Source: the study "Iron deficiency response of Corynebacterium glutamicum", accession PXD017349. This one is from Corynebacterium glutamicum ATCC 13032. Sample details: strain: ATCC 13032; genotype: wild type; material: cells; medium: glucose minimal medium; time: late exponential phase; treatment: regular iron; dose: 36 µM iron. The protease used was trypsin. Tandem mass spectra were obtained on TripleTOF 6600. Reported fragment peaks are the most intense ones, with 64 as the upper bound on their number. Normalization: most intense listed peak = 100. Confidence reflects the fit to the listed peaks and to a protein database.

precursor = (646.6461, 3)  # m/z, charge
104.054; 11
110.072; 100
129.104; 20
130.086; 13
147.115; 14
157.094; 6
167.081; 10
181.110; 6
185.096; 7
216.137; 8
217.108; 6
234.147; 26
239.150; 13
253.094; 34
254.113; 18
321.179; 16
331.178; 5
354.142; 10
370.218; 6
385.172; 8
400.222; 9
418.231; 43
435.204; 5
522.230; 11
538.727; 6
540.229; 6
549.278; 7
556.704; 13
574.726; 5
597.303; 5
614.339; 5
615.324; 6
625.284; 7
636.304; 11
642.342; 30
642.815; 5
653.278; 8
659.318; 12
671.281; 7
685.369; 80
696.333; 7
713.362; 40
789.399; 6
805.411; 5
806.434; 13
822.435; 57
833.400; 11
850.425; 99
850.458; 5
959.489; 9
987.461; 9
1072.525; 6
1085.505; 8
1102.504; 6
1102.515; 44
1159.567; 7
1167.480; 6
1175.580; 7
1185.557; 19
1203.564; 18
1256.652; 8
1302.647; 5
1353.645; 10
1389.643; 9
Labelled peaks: 147.115: y(1)+ +K | 234.147: y(2)+ +S | 321.179: y(3)+ +S | 418.231: y(4)+ +P | 549.278: y(5)+ +M | 636.304: y(6)+ +S | 370.218: b(3)+ +VRN | 642.342: b(6)+ +ASN | 713.362: b(7)+ +A | 850.425: b(8)+ +H | 1102.515: b(10)+ +HD | 1203.564: b(11)+ +T | 1302.647: b(12)+ +V | 1389.643: b(13)+ +S | 129.104: y(1)-H2O+ | 130.086: y(1)-NH3+ | 216.137: y(2)-H2O+ | 400.222: y(4)-H2O+ | 239.150: b(2)-NH3+ | 696.333: b(7)-NH3+ | 833.400: b(8)-NH3+ | 1085.505: b(10)-NH3+ | 1185.557: b(11)-H2O+ | 642.815: b(12)-H2O++ | 614.339: a(6)+ | 822.435: a(8)+ | 253.094: int HD | 354.142: int HDT | 104.054: immonium M | 110.072: immonium H
Likeliest peptide: VRNASNAHHDTVSMPSSK
Confidence: 0.99
Theoretical neutral mass: 1936.9174 Da; Intensity explained: 68%; Backbone bonds with an ion: 12 of 17; Protein: Small ribosomal subunit protein uS8 (rpsH, Q8NSX8); Taxon: Corynebacterium glutamicum